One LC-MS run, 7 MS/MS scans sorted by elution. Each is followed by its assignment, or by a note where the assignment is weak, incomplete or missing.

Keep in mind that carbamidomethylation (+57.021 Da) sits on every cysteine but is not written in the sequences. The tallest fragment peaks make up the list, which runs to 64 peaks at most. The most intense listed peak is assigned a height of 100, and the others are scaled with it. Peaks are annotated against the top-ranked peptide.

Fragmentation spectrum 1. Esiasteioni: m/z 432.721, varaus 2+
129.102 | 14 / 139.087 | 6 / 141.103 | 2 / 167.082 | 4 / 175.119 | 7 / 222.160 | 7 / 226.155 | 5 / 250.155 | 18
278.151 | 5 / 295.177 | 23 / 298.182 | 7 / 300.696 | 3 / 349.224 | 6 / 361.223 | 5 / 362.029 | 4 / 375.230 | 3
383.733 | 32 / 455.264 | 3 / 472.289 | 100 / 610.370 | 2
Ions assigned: none made
Best hit: no confident match

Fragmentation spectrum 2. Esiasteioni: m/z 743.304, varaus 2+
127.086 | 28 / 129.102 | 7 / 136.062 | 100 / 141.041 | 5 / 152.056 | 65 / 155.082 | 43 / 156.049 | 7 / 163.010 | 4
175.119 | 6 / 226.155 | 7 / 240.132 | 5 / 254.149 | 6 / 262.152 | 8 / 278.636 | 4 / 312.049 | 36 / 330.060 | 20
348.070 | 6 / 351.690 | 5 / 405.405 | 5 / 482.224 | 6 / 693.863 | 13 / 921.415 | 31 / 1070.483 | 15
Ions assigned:
y_1 175.12
y_2 262.15
y_8 921.42
b_2 155.08
b_3 254.15
a_2 127.09
a_3 226.16
Best hit: GPVSGS[+79.9663]PDSM[+15.9949]NVSR (prob. 0.75); else GPVS[+79.9663]GSPDSM[+15.9949]NVSR (prob. 0.15)
These differ only in where the modification sits.

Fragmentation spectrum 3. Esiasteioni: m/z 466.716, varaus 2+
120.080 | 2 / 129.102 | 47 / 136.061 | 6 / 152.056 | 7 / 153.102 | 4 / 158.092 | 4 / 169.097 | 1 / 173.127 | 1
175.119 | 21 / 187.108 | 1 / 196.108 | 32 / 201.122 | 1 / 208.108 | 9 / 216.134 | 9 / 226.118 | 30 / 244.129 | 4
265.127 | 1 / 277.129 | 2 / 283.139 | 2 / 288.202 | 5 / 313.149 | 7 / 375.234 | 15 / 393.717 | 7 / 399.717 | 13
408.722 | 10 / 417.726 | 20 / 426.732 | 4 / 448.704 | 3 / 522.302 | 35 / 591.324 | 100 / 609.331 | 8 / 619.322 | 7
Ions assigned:
y_1 175.12
y_2 288.20
y_4 522.30
b_2 244.13
y_1-NH3 158.09
y_5-H3PO4 591.32
b_2-H2O 226.12
b_3-H3PO4 313.15
a_2 216.13
precursor-H3PO4++ 417.73
immonium F 120.08
Best hit: KDS[+79.9663]SFIR (prob. 0.80); else anything else (prob. 0.20)

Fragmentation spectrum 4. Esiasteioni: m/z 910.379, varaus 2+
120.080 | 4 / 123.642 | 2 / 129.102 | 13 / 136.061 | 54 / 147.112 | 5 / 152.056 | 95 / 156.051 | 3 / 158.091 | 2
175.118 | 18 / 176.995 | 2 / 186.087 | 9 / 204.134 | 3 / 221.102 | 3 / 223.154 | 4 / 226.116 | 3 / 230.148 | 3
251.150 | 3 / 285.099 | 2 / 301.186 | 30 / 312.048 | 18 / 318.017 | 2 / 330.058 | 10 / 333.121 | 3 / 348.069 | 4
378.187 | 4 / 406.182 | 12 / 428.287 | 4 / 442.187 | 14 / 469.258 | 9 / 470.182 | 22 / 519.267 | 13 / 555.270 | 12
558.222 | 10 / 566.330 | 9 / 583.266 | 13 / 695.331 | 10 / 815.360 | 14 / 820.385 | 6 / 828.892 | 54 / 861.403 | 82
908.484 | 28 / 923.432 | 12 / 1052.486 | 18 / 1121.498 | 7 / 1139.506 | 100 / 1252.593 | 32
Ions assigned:
y_1 175.12
y_3 469.26
b_2 186.09
b_3 333.12
b_4 470.18
b_5 583.27
y_7-H3PO4 923.43
y_8-H3PO4 1052.49
y_9-H3PO4 1139.51
y_10-H3PO4 1252.59
y_11-H3PO4++ 695.33
b_4-CH4SO 406.18
b_5-CH4SO 519.27
a_2 158.09
a_4 442.19
a_5 555.27
internal-HI-CO 223.15
internal-HI 251.15
internal-M[+15.9949]H 285.10
immonium F 120.08
Best hit: ANM[+15.9949]HISES[+79.9663]QQEFFR (prob. 0.95)

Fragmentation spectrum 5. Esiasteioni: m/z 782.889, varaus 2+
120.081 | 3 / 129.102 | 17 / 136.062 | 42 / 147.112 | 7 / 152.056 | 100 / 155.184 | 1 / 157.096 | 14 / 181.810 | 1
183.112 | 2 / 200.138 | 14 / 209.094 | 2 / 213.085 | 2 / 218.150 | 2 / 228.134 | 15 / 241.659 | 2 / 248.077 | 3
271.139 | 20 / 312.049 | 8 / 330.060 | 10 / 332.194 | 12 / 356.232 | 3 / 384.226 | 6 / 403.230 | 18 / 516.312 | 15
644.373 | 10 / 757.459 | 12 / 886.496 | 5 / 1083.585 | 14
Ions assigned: none made
Best hit: not identified

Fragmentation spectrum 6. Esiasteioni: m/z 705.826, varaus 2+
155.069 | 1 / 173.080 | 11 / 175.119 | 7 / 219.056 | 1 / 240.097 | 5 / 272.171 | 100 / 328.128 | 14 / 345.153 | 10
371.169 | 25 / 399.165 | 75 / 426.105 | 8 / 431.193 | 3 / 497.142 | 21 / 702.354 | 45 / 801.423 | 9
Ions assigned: none made
Best hit: no peptide assigned

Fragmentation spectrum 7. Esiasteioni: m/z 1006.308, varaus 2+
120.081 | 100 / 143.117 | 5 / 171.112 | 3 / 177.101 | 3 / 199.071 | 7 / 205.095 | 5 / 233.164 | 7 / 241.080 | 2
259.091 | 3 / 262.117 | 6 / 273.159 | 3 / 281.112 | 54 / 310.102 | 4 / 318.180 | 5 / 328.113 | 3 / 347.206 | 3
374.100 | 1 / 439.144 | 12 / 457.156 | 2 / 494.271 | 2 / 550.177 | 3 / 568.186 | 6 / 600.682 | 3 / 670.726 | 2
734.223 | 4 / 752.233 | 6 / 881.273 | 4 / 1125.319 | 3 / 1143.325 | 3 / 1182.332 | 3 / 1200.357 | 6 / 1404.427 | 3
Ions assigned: none made
Best hit: not identified

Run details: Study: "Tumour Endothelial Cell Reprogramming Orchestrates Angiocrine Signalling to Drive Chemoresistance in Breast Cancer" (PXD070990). The sample was obtained from Mus musculus. Conditions of this sample: strain: MMTV-PyMT tumour-derived cancer cells; material: cultured tumour epithelial cells; time: 2 days; extract: phosphopeptides (TiO2 enrichment). The digest was prepared with trypsin. Tandem mass spectra were obtained on Q Exactive.